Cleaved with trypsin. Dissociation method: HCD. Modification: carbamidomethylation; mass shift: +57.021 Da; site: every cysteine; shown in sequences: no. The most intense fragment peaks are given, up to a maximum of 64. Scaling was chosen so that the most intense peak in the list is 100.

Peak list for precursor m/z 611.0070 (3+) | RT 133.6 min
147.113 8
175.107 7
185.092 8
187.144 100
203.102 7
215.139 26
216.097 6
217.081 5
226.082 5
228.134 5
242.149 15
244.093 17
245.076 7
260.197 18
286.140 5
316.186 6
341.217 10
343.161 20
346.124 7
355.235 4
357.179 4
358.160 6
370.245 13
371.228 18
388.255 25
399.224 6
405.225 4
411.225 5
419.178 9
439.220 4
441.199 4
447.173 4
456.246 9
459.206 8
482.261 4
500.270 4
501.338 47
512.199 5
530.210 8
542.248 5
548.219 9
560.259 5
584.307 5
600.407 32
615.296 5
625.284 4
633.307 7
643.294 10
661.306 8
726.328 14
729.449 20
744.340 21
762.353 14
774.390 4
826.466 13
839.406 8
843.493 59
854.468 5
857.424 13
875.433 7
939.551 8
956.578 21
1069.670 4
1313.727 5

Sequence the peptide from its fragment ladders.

A precursor at m/z 611.0070 with charge 3+ means a neutral mass of 1829.999 Da.

y series from the C-terminal end, starting value H2O + H+ (19.018):
y1 147.113: +128.095 = K
y2 260.197: +113.084 = L/I
y3 388.255: +128.058 = Q
y4 501.338: +113.083 = L/I
y5 600.407: +99.069 = V
y6 729.449: +129.042 = E
y7 843.493: +114.044 = N
y8 956.578: +113.085 = L/I
y? 1313.727: +357.149 = a stretch of undetermined residues
From the final y ion to the full peptide (MH+): 517.28 = a stretch of undetermined residues

b ladder as read from the N-terminus, with a proton (1.007) as the base:
b2 215.139: +214.132 = a gap that fits L/I + T (order open)
b3 316.186: +101.047 = T
b? 633.307: +317.121 = a gap that fits M + W (order open)
b? 762.353: +129.046 = E
b? 875.433: +113.080 = L/I

b 316.186 plus y 1313.727 differs from the neutral mass plus two protons by 202.10 = tentatively T + T
b 633.307 plus y 1313.727 differs from the neutral mass plus two protons by 115.02 = D

From these steps alone: [214.132]T[202.10]DELLNEVLQLK. Mass does not tell L from I, so L stands for either.

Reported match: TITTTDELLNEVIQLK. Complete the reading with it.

Gap 214.132 -> TI (214.132)
Gap 202.10 -> TT (202.095)
Whole peptide: calculated 1829.999 Da, measured 1829.999.

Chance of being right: 99%
Ion assignments:
147.113 → y1
175.107 → int(TT-CO)
185.092 → int(TT-H2O)
187.144 → a2
203.102 → int(TT)
215.139 → b2
216.097 → int(NE-CO)
217.081 → int(TD)
226.082 → int(NE-H2O)
228.134 → int(LN)
242.149 → int(IQ)
244.093 → int(NE)
245.076 → int(DE)
260.197 → y2
316.186 → b3
341.217 → int(LLN)
343.161 → int(NEV)
346.124 → int(TDE)
355.235 → int(IQL)
357.179 → int(LNE)
358.160 → int(DEL)
370.245 → y3-H2O
371.228 → y3-NH3
388.255 → y3
399.224 → b4-H2O
419.178 → int(TTTD)
447.173 → int(TTDE)
456.246 → int(LNEV)
459.206 → int(TDEL)
500.270 → b5-H2O
501.338 → y4
600.407 → y5
615.296 → b6-H2O
633.307 → b6
729.449 → y6
744.340 → b7-H2O
762.353 → b7
826.466 → y7-NH3
843.493 → y7
857.424 → b8-H2O
875.433 → b8
939.551 → y8-NH3
956.578 → y8
1313.727 → y11